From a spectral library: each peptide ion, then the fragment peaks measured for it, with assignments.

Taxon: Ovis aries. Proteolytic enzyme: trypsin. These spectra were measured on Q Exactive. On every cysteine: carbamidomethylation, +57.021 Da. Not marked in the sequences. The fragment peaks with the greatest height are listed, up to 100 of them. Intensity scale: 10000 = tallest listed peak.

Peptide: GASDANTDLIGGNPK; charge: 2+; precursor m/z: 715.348
	472.2501,10000 "y5"
	175.1196,9929
	129.1026,9285 "y1-H2O"
	717.4259,6293
	487.3050,6289
	147.1132,5912 "y1"
	459.2499,5676
	110.0715,5075
	244.1657,4662 "y2"
	274.0933,4536
	343.1612,4072
	228.1354,3937 "int(IGG)"
	258.1239,3730
	344.1825,3677
	129.0663,3669 "b2"
	260.1976,3658
	344.1460,3624
	101.0715,3166 "a2"
	326.1725,2860
	126.0556,2805
	813.4531,2671 "y8"
	1028.5431,2630 "y10"
	130.0866,2612 "y1-NH3"
	457.2756,2323
	136.0756,2248
	1042.5109,1805
	585.3340,1767 "y6"
	215.1395,1681
	373.1664,1668
	216.0980,1666 "b3"
	102.0557,1649
	258.1469,1642
	373.2813,1624
	914.4956,1580 "y9"
	437.1524,1563
	1068.5323,1505
	1029.5293,1494
	226.1191,1486
	244.0923,1465
	187.1083,1435
	727.3244,1370
	1201.2208,1370
	522.2663,1326
	243.1342,1311
	651.2857,1311
	768.3597,1293
	928.4424,1281
	299.1381,1238
	203.0665,1195
	186.1236,1188
	275.1721,1185
	313.1160,1174 "b4-H2O"
	257.1605,1125
	226.1558,1109 "y2-H2O"
	371.1922,1107
	886.4482,1106
	718.8735,1085
	331.1252,1071 "b4"
	278.1542,1057
	387.1650,1048
	213.0869,1021
	341.1491,997
	325.1521,994
	442.2283,990
	201.1242,984
	229.1187,974
	186.0767,967
	112.0868,961
	120.0814,918
	167.0337,916
	234.1451,898
	424.2258,891
	357.1414,878
	99.0559,872
	429.9365,860
	359.4251,842
	307.1445,834
	328.1928,823
	351.9222,805
	342.1358,798
	262.1530,790
	251.1505,767
	132.0819,758
	133.0436,720
	138.0552,675
	155.0819,669
	127.0878,636
Estimated confidence: 0.99

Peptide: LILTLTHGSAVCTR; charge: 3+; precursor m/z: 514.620
	199.1806,10000 "a2"
	750.3562,9414 "y7"
	887.4147,9375 "y8"
	844.4556,4233
	988.4613,4209 "y9"
	803.4536,3394
	110.0684,2776 "H immonium"
	227.1755,2148 "b2"
	175.1194,2034 "y1"
	215.1394,1823 "int(LT)"
	157.1335,1772
	129.1026,1725
	729.4252,1583
	136.0758,1545
	187.1440,1516 "int(LT-CO)"
	915.4890,1492
	693.3355,1298 "y6"
	120.0811,1238
	916.5084,1096
	1027.5917,1074
	185.1284,1021
	147.1128,1001
	288.2025,940
	545.3037,939
	674.4086,920
	263.1389,864
	197.1289,839 "int(LT-H2O)"
	239.1142,795 "int(TH)"
	601.7988,729 "y11(2+)"
	130.0863,728
	544.2626,691
	455.2100,674
	195.0878,656 "int(HG)"
	331.2332,634
	310.2130,612
	166.0616,577
	1101.5405,498 "y10"
	435.2061,484 "y8-H2O(2+)"
	889.4158,467
	785.4287,445
	606.3068,442 "y5"
	658.3831,441
	526.2547,382
	300.1566,360
	260.1967,343
	258.1085,341
	1202.6062,338 "y11"
	334.1885,325
	249.1591,324
	285.2284,321
	317.1765,311
	692.3574,310
	201.1232,295
	342.1295,295
	730.3981,294
	468.2085,291
	326.1715,279
	436.2004,272 "y3"
	551.2811,267 "y10(2+)"
	251.1509,261
	158.0921,252 "y1-NH3"
	752.3577,244
	142.1233,241
	538.3381,240
	688.3745,233
	535.2637,233 "y4"
	271.1767,233
	739.3938,227
	371.1932,215
	516.2789,215
	115.0867,211
	551.7713,210
	503.2940,210
	178.1346,208
	659.3483,204
	272.1703,203
	242.1848,201
	185.1657,191
	360.1397,190
	417.2467,184
	207.1126,169
	129.0656,159
	155.0817,155
	112.9242,145
	171.1124,144 "int(AV)"
	233.1649,141
	263.1665,139
	153.0204,136
	200.1037,136
	217.1324,135
	183.1490,128
	187.0686,121
Estimated confidence: 0.99

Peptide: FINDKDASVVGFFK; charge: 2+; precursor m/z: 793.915
	120.0812,10000 "F immonium"
	233.1651,6763 "a2"
	129.1026,6353 "y1-H2O"
	969.5034,3694 "y9"
	147.1130,3662 "y1"
	294.1817,3325 "y2"
	498.2713,3213 "y4"
	597.3392,2722 "y5"
	175.1192,2712
	136.0759,2561
	1097.6029,2312 "y10"
	130.0865,2203 "y1-NH3"
	854.4805,1952 "y8"
	628.3497,1730
	1326.6666,1689 "y12"
	720.4000,1608
	261.1593,1511 "b2"
	201.1237,1377
	715.3411,1159 "b6-H2O"
	783.4454,1154 "y7"
	739.8143,1152
	260.1975,1143
	226.1190,1080
	1210.6713,1061
	229.1179,1057
	890.5101,1030
	355.1625,992
	835.4016,974
	1212.6288,956 "y11"
	212.1034,919
	341.1444,890
	990.4795,863 "b9"
	733.3515,859 "b6"
	317.1754,831
	110.0721,818
	204.1347,786
	663.3546,781
	642.3098,772
	227.1021,742
	487.2511,729
	696.4056,707 "y6"
	276.1709,704 "y2-H2O"
	315.1686,700 "int(KDA)"
	441.2493,699 "y3"
	1033.5098,687
	167.0813,598
	455.2616,589
	663.8388,587 "y12(2+)"
	255.1819,579
	704.3437,577
	731.3586,577
	230.0773,566 "int(ND)"
	430.2411,559
	365.2909,556
	141.1023,535
	323.1357,518
	478.3043,511
	473.2000,509 "b4-NH3"
	169.0971,504
	724.7773,487
	399.2719,487
	185.0920,482
	738.3344,479
	171.1129,475
	199.1081,471
	227.1630,470
	215.1394,468
	239.1139,456
	730.3372,453
	946.4280,452
	371.2396,450
	244.0929,441
	1146.5956,425
	187.0715,416 "int(DA)"
	304.1674,414 "int(VGF)"
	575.3059,414
	233.0937,405
	339.2028,397
	454.2330,363
	227.1397,363
	213.0873,362
	365.2184,359
	233.1281,358
	873.4285,356
	804.4001,342 "b7"
	157.1337,339
	127.0867,339
	155.0813,336
	277.1544,335 "y2-NH3"
	182.1416,323
	115.0867,318
	184.1076,309
	1186.5356,305
	202.0831,304 "int(ND-CO)"
	1076.5594,302
	456.1744,301
	957.4707,290
	211.1433,288
	945.4445,285
	934.4567,261
Estimated confidence: 0.99